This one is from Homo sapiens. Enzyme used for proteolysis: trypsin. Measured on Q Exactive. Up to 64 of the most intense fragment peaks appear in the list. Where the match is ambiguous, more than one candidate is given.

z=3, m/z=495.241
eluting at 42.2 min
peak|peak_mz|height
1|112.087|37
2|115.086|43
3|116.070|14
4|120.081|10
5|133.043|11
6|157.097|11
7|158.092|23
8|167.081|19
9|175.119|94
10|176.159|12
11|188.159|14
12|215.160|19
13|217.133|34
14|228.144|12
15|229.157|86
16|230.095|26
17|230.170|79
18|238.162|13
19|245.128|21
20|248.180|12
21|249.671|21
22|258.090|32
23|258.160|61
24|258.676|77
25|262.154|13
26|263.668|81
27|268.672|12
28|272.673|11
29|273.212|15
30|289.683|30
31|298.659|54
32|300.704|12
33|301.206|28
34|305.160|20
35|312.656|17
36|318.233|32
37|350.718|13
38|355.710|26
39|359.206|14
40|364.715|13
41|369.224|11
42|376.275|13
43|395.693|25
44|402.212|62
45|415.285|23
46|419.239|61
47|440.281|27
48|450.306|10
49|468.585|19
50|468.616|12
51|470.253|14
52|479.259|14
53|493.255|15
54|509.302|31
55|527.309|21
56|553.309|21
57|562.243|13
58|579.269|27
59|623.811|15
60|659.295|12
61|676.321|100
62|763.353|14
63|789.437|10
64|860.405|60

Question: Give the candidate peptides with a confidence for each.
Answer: (tmt)-ARS(ph)PSPC(cam)PFR
Posterior probability: 99%
Other contenders: nothing close

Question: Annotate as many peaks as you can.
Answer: 175.119 -> y1+ +R | 419.239 -> y3+ +PF | 579.269 -> y4+ +C(cam) | 676.321 -> y5+ +P | 763.353 -> y6+ +S | 860.405 -> y7+ +P | 301.206 -> b1+ +(tmt)-A | 229.157 -> b2++ +R | 312.656 -> b3++ +S(ph) | 158.092 -> y1-NH3+ | 305.160 -> y2-NH3+ | 402.212 -> y3-NH3+ | 562.243 -> y4-NH3+ | 659.295 -> y5-NH3+ | 440.281 -> b2-NH3+ | 263.668 -> b3-H3PO4++ | 355.710 -> b5-H3PO4++ | 395.693 -> b5-H2O++ | 273.212 -> a1+ | 217.133 -> PF-CO internal | 230.095 -> PC(cam)-CO internal | 245.128 -> PF internal | 258.090 -> PC(cam) internal | 112.087 -> imm. R-NH3 | 120.081 -> imm. F | 133.043 -> imm. C(cam) | 230.170 -> intact tag

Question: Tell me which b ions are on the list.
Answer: b1, b2 and b3.